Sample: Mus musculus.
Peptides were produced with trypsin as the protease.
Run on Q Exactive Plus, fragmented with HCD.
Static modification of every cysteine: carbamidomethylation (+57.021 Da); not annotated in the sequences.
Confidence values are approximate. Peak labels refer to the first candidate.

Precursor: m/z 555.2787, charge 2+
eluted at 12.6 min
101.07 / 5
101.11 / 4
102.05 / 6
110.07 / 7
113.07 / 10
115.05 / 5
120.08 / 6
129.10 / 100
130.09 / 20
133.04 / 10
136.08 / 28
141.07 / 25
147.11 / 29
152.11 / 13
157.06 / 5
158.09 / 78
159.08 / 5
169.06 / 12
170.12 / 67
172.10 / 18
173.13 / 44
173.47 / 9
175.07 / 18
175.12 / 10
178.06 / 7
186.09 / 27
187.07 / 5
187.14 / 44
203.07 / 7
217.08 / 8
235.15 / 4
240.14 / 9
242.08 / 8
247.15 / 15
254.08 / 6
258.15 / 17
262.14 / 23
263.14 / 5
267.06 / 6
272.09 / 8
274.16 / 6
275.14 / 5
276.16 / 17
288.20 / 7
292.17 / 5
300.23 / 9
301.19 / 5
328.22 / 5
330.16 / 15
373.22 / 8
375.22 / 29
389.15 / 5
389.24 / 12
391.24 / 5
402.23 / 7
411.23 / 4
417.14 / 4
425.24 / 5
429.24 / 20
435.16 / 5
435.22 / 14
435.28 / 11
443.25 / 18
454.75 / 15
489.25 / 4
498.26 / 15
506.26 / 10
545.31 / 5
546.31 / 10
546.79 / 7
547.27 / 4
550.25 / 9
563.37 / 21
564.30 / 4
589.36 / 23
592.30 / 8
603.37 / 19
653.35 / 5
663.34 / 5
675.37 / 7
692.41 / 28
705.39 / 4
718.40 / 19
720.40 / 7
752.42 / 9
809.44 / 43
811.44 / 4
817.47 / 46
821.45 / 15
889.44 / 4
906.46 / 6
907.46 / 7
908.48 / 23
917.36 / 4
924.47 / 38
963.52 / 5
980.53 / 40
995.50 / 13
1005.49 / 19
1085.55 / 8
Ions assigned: 101.11 is imm(K) | 129.10 is y1-H2O | 130.09 is y1-NH3 | 136.08 is imm(Y) | 147.11 is y1 | 158.09 is a2 | 169.06 is b2-NH3 | 186.09 is b2 | 262.14 is y2 | 375.22 is y3 | 435.22 is int. GYK[hydroxyisobutyryl] | 443.25 is int. K[hydroxyisobutyryl]LD | 489.25 is y8-H2O++ | 550.25 is int. DGYK[hydroxyisobutyryl] | 589.36 is y4 | 752.42 is y5 | 809.44 is y6 | 906.46 is y7-H2O | 907.46 is y7-H2O M+1 | 924.47 is y7 | 995.50 is y8
Candidate peptides:
  NADGYK[hydroxyisobutyryl]LDK: 90%
Chemical formula: C48H76N12O18
Intensity explained: 36%
Bond coverage: 8 of 8
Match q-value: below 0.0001
Protein match: Eukaryotic translation initiation factor 3 subunit B (Eif3b, Q8JZQ9)
Order taken from the database: none